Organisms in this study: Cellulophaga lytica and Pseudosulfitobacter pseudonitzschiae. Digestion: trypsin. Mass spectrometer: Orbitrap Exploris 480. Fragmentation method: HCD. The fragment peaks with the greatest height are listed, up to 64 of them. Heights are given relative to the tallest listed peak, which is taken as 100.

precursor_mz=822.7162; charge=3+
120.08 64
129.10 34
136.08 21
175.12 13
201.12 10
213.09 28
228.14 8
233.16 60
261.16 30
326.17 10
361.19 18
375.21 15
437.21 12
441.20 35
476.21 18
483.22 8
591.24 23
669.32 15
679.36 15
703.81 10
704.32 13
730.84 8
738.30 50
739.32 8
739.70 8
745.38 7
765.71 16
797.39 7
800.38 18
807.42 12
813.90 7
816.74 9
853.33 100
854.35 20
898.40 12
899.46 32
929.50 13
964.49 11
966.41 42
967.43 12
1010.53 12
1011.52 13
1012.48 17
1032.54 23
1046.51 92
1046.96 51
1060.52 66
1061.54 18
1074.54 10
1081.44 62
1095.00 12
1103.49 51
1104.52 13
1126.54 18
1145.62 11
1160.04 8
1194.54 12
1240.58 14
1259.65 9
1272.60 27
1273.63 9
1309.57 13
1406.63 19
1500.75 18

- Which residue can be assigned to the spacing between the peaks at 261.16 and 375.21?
  Between the peaks lies a gap of 114.05, matching asparagine (N), for which the residue mass is 114.04.

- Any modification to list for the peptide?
  None.

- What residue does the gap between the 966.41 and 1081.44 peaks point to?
  Gap: 115.03 | Match: aspartate (D) | Residue mass: 115.03

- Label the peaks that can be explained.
  y1 +R at 175.12, y3 +EG at 361.19, y4 +D at 476.21, y5 +D at 591.24, y6 +F at 738.30, y7 +D at 853.33, y8 +I at 966.41, y9 +D at 1081.44, y10 +I at 1194.54, y11 +D at 1309.57, y12 +P at 1406.63, y12++ at 703.81, y19++ at 1103.49, y20++ +L at 1160.04, b2 +FL at 261.16, b3 +N at 375.21, b8 at 929.50, b9 +M at 1060.52, b11 +PD at 1272.60, b13 +ID at 1500.75, b14++ +I at 807.42, y19-NH3++ at 1095.00, a2 at 233.16, a9 at 1032.54, internal PD at 213.09, internal LN at 228.14, internal PDI at 326.17, internal PDID at 441.20, immonium F at 120.08, y12++ iso1 at 704.32

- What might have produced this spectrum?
  FLNPDRVSMPDIDIDFDDEGR
Reliability: very high